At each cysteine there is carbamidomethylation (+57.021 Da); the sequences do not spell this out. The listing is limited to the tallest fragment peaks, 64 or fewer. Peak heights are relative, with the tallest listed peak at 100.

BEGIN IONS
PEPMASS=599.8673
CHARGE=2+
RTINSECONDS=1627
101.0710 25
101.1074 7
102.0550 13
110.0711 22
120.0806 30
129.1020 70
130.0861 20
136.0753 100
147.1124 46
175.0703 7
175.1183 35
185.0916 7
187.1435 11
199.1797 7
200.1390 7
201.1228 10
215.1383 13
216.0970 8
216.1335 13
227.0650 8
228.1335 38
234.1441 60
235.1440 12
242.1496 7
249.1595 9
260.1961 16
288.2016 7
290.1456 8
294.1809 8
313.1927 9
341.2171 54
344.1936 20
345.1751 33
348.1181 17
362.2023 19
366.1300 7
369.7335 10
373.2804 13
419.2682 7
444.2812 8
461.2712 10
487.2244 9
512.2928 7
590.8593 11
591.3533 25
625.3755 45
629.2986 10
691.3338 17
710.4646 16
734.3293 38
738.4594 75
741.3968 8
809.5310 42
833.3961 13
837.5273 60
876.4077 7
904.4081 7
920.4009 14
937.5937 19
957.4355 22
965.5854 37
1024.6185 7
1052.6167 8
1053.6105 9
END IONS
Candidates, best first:
1. RGVAAGLLVQSK	0.99
Mods: none
Molecular formula: C52H95N17O15
Monoisotopic mass: 1197.7194 Da
Backbone bonds with an ion: 6 of 11
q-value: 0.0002
Protein match: Late histone H1-like (LOC116294630, A0A6P8HP23)
Measured neutral mass: 1197.720 Da
Annotated peaks: Q immonium = 101.0710; K immonium = 101.1074; y1-H2O = 129.1020; y1-NH3 = 130.0861; y1 = 147.1124; y2-H2O = 216.1335; int(GVA) = 228.1335; y2 = 234.1441; int(VAA) = 242.1496; int(LVQ) = 341.2171; y3-H2O = 344.1936; y3-NH3 = 345.1751; y3 = 362.2023; b8++ = 369.7335; b9++ = 419.2682; y4 = 461.2712; b6 = 512.2928; prec-H2O++ = 590.8593; prec-NH3++ = 591.3533; b7 = 625.3755; a8 = 710.4646; b8 = 738.4594; a9 = 809.5310; b9 = 837.5273; a10 = 937.5937; b10 = 965.5854; y11-H2O = 1024.6185; b11 = 1052.6167

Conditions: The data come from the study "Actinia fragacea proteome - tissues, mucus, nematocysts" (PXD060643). The sample was sourced from Actinia fragacea. The sample: material: nematocysts; extract: SDT buffer protein extract, trypsin digest. Proteolytic enzyme: trypsin. Mass spectrometer used: Q Exactive HF.